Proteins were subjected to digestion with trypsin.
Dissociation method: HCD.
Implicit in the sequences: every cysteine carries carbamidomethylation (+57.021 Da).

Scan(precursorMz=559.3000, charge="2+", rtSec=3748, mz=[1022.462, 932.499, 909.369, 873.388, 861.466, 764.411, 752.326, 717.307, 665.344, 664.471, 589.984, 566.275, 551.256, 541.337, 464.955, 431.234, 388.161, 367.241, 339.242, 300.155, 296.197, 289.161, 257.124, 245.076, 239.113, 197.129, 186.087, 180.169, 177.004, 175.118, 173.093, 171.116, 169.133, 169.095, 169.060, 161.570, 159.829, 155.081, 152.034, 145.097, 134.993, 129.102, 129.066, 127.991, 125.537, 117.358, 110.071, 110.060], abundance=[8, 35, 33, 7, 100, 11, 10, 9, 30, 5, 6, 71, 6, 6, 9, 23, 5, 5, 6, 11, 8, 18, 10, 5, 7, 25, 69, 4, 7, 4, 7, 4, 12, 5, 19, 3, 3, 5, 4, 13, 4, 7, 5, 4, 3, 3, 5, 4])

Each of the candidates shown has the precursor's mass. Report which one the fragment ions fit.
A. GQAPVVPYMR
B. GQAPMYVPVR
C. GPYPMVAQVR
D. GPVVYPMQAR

Candidate A.

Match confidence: strong
What each peak is:
y7	861.466
y4	566.275
b2	186.087
y8	932.499
y5	665.344
int PV	197.129
y7++	431.234
b2-NH3	169.060
int PV-CO	169.133
y6	764.411
b3	257.124
int PVV	296.197
b3-H2O	239.113
int AP	169.095
y1	175.118